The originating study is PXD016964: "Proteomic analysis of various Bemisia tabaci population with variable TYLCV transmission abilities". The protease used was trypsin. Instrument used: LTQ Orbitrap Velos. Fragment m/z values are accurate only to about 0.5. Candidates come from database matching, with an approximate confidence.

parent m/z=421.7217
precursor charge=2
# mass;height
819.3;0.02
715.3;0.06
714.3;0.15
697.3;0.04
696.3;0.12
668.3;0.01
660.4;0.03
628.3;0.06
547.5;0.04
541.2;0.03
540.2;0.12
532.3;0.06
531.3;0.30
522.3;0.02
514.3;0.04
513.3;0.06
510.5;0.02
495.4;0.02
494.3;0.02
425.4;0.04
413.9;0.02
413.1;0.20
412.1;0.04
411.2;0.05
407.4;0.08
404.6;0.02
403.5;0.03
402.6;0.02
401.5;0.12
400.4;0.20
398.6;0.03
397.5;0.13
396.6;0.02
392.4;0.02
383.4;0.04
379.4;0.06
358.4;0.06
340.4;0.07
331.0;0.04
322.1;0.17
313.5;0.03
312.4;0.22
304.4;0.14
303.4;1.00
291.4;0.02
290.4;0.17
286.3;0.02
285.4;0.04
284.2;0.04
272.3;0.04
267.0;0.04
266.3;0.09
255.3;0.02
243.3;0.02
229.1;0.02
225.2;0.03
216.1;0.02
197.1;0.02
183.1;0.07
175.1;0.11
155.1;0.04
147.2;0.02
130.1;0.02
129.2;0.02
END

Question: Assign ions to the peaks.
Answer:
147.2  y1 +K
303.4  y2 +R
531.3  y4 +ID
266.3  y4++
660.4  y5 +E
183.1  b2 +(-17.03)-QA
540.2  b5 +EID
696.3  b6 +R
129.2  y1-H2O
513.3  y4-H2O
714.3  y6-NH3
522.3  b5-H2O
155.1  a2
284.2  a3
532.3  y4 iso1
541.2  b5 iso1
697.3  b6 iso1
715.3  y6-NH3 iso1

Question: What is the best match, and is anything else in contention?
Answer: (-17.03)-QAEIDRK
Posterior probability: 95%
Runners-up: none

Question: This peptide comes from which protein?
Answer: Troponin I (BEMITA_LOCUS4324, A0A9P0G4D5), residues 17 to 23.

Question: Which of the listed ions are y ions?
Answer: y1, y2, y4 and y5.

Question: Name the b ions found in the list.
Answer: b2, b5 and b6.